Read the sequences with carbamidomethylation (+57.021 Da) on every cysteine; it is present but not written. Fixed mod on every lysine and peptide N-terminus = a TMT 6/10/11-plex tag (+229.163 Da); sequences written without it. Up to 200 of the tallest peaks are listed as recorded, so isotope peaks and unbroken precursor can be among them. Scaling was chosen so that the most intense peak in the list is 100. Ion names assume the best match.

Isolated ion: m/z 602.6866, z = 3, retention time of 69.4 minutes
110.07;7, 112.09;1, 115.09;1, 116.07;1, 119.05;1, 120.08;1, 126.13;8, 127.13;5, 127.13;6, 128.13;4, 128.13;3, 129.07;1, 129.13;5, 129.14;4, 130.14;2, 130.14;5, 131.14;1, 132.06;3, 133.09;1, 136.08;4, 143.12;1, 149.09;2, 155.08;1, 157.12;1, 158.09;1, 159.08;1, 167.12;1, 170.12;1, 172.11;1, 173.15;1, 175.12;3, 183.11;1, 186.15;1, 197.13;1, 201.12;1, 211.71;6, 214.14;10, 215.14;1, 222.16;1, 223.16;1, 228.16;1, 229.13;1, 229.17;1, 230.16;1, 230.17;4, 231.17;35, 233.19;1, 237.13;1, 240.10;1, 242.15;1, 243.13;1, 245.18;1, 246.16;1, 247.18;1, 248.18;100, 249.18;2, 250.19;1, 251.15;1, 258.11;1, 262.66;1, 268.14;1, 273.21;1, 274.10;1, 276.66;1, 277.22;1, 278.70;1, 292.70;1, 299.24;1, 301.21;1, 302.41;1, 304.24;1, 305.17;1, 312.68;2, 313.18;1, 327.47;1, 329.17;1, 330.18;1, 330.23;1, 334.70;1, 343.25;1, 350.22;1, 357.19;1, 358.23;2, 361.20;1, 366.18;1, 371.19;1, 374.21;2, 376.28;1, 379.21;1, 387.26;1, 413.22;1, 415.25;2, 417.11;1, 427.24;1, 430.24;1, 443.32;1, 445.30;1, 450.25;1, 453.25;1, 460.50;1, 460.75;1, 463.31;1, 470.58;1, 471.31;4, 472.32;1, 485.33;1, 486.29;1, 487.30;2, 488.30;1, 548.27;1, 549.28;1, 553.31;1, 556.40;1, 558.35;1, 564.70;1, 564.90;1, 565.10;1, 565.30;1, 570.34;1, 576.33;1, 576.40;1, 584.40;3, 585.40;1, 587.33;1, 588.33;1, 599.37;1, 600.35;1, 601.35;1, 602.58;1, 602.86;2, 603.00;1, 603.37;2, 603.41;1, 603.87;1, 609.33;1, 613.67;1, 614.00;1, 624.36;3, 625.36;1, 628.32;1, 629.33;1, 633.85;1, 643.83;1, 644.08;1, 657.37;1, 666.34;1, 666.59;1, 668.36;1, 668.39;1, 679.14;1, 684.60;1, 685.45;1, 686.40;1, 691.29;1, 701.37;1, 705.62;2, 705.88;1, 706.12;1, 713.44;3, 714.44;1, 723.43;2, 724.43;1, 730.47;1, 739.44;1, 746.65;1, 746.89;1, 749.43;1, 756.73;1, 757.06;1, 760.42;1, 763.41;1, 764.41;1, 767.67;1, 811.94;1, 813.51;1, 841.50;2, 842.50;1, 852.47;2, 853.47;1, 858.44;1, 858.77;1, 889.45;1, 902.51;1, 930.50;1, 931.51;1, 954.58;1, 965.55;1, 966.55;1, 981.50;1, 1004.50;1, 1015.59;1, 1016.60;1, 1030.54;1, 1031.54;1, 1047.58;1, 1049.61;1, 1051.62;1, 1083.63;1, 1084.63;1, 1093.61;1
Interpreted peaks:
y1 +R: 175.12
y2 +A: 246.16
y3 +Q: 374.21
y4 +I: 487.30
y5 +H: 624.36
y5^2: 312.68
y6 +V: 723.43
y7 +E: 852.47
y8 +L: 965.55
y9 +Q: 1093.61
b1 +Q: 358.23
b2 +L: 471.31
b3 +I: 584.40
b4 +E: 713.44
b5 +Q: 841.50
b6 +L: 954.58
b7 +E: 1083.63
y1-NH3: 158.09
y2-NH3: 229.13
y3-NH3: 357.19
a1: 330.23
a2: 443.32
a3: 556.40
a4: 685.45
a5: 813.51
imm H: 110.07
imm R-NH3: 112.09
intact tag: 230.17
reporter ion: 126.13
reporter ion: 127.13
reporter ion: 127.13
reporter ion: 128.13
reporter ion: 128.13
reporter ion: 129.13
reporter ion: 129.14
reporter ion: 130.14
reporter ion: 130.14
reporter ion: 131.14
y5^2 iso1: 313.18
b2 iso1: 472.32
y4 iso1: 488.30
b3 iso1: 585.40
y5 iso1: 625.36
b4 iso1: 714.44
y6 iso1: 724.43
b5 iso1: 842.50
y7 iso1: 853.47
y8 iso1: 966.55
b7 iso1: 1084.63
ID: QLIEQLEVHIQAR
Match confidence: 0.99
PTMs: only the fixed ones; Matched intensity: 29%; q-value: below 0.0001; Protein: Uncharacterized protein (Synpcc7942_0013, Q31SC4); Species: Synechococcus elongatus; Precursor neutral mass: 1805.038 Da

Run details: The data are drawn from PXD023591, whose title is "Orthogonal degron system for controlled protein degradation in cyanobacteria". Sample source (organism): Synechococcus elongatus PCC 7942 = FACHB-805. Conditions of this sample: strain: PCC 7942; method: TMT labelling, nanoLC-MS/MS Q Exactive HF-X, HCD DDA; mixed conditions: uninduced, 2 h induced, 4 h induced degron system (3 replicates each). Protein digestion was performed with trypsin.